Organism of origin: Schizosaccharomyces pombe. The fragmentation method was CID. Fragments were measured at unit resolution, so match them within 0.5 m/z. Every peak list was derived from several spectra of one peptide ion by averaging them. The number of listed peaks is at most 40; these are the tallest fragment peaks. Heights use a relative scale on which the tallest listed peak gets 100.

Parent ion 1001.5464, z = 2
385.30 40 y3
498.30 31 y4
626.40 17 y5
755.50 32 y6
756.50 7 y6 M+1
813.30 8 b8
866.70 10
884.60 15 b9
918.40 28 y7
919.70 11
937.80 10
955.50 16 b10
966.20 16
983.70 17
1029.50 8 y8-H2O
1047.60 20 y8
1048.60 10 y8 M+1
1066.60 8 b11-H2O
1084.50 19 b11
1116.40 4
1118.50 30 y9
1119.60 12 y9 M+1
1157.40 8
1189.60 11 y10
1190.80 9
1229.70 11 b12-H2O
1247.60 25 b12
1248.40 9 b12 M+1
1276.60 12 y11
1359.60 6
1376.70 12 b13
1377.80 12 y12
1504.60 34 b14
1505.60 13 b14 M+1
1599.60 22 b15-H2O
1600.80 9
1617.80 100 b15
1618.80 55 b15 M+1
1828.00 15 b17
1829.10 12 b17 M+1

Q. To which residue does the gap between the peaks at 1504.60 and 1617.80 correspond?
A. The gap equals 113.20 and corresponds to leucine or isoleucine (L/I), which has a residue mass of 113.08.

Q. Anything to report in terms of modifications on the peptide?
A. No modification to report.

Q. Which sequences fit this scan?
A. GLLEIVTSAAEYEQLPIR (prob. 99%)

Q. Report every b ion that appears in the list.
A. b8, b9, b10, b11, b12, b13, b14, b15 and b17.

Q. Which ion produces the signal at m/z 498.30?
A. mz=498.30; ion=y4; description=the last 4 residues (LPIR), charge 1+

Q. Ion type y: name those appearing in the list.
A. y3, y4, y5, y6, y7, y8, y9, y10, y11 and y12.

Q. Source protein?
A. Pre-mRNA-splicing factor brr2 (brr2, Q9UT24), residues 1880 to 1897.